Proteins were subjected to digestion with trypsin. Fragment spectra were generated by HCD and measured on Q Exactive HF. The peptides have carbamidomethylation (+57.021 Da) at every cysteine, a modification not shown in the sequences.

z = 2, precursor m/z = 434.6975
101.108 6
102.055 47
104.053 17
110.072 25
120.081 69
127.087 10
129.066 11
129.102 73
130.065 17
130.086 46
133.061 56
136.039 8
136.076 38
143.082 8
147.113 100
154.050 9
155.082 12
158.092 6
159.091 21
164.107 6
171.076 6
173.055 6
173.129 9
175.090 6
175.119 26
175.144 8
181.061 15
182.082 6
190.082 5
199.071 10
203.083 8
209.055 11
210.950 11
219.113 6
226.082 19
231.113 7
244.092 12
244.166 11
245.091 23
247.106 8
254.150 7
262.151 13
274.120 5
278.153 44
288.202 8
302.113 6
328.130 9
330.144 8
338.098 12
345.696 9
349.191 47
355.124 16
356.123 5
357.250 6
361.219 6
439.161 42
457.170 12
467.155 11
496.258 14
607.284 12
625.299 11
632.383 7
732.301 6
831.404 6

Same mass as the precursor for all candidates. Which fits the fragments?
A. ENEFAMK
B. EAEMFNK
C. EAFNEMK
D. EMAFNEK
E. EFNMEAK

A - ENEFAMK.

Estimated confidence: very high
Annotation:
- Imm-K, 101.11
- a1, 102.06
- Imm-M, 104.05
- Imm-F, 120.08
- y1-H2O, 129.10
- y1-NH3, 130.09
- y1, 147.11
- int. AM-CO, 175.09
- int. AM, 203.08
- int. FA, 219.11
- b2-H2O, 226.08
- b2, 244.09
- y2, 278.15
- y3, 349.19
- b3-H2O, 355.12
- y4, 496.26
- y5, 625.30